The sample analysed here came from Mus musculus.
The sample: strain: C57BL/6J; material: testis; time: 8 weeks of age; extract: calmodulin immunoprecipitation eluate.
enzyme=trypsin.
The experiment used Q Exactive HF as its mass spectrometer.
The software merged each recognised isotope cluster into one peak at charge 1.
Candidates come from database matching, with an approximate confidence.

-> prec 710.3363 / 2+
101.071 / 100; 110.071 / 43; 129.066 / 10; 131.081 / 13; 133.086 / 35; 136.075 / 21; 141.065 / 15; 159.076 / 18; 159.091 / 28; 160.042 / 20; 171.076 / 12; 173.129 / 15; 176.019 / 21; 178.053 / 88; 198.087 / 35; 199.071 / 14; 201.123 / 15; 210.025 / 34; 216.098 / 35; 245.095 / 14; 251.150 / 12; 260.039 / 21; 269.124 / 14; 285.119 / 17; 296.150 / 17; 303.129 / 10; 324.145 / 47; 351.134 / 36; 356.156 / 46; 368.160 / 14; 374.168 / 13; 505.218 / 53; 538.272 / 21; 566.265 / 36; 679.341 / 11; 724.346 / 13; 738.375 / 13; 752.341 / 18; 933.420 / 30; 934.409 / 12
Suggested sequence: ASQSISNNLHWY 90%
Chemical formula: C63H90N18O20
Calculated monoisotopic mass: 1418.6579 Da
Cleavages seen: 5 of 11
Protein match: Immunoglobulin kappa chain variable 5-43 (Igkv5-43, A0A0B4J1J2)
Position in protein: 45-56
Species: Mus musculus
Precursor neutral mass: 1418.658 Da
Peptide ends: one end was not made by the enzyme
Peak assignments: y2 at 368.160; y3 at 505.218; y7 at 933.420; b2 at 159.076; b4 at 374.168; b2-H2O at 141.065; b3-H2O at 269.124; b4-H2O at 356.156; a2 at 131.081; int(SQS-H2O) at 285.119; int(SQS) at 303.129; immonium Q at 101.071; immonium H at 110.071; immonium Y at 136.075; immonium W at 159.091